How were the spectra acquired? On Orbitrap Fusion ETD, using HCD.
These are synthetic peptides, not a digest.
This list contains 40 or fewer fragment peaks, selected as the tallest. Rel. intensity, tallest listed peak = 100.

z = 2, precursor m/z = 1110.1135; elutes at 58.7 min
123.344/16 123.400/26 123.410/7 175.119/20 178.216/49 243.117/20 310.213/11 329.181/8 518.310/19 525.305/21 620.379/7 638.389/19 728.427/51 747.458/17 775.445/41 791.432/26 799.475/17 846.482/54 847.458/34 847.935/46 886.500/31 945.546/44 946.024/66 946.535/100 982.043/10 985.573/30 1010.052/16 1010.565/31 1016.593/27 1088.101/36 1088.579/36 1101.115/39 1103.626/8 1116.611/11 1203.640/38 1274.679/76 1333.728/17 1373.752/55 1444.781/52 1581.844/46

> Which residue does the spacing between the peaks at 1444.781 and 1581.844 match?
The two peaks differ by 137.063; this matches histidine (H), residue mass 137.059.

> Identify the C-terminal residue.
Arginine (R).

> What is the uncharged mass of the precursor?
Result 2218.212 Da; calc: (m/z − 1.00728) × 2.

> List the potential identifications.
1. SLGAPVLHAVASMVSAPLETLR: very strong

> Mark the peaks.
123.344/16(?) 123.400/26(?) 123.410/7(?) 175.119/20(y1) 178.216/49(?) 243.117/20(?) 310.213/11(PVL internal) 329.181/8(b4) 518.310/19(PVLHA internal) 525.305/21(b6) 620.379/7(b7-18) 638.389/19(b7) 728.427/51(y6) 747.458/17(a8) 775.445/41(b8) 791.432/26(y15^2+) 799.475/17(y7) 846.482/54(b9) 847.458/34(?) 847.935/46(?) 886.500/31(y8) 945.546/44(b10) 946.024/66(y18^2+) 946.535/100(y18^2+ isotope) 982.043/10(?) 985.573/30(y9) 1010.052/16(y20^2+) 1010.565/31(y20^2+ isotope) 1016.593/27(b11) 1088.101/36(?) 1088.579/36(?) 1101.115/39(precursor-18^2+) 1103.626/8(b12) 1116.611/11(y10) 1203.640/38(y11) 1274.679/76(y12) 1333.728/17(b14) 1373.752/55(y13) 1444.781/52(y14) 1581.844/46(y15)

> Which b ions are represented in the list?
b4, b6, b7, b8, b9, b10, b11, b12 and b14.

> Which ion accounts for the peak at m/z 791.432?
At m/z 791.432: y15^2+, corresponding to the last 15 residues (HAVASMVSAPLETLR), charge 2+.